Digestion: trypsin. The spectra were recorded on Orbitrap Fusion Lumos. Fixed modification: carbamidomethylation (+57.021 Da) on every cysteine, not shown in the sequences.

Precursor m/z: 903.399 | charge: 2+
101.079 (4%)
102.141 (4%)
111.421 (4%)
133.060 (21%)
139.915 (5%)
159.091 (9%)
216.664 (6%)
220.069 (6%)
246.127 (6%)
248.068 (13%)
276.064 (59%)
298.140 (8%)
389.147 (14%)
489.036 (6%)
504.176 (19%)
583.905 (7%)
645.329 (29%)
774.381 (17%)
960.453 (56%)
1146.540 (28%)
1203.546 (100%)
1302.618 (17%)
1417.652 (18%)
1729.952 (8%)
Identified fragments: y6+ 645.329, y7+ 774.381, y8+ 960.453, y9+ 1146.540, y10+ 1203.546, y11+ 1302.618, y12+ 1417.652, b2+ 276.064, b3+ 389.147, b4+ 504.176, a2+ 248.068, W immonium 159.091
Likeliest peptide: DCIDVGWWEGELNGR 99%
Chemical formula: C78H112N22O26S | Calculated monoisotopic mass: 1804.7839 Da | Cleavages seen: 8 of 14 | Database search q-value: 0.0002 | Measured neutral mass: 1804.783 Da | Residues the ladder does not order: D1-C2, G10-R15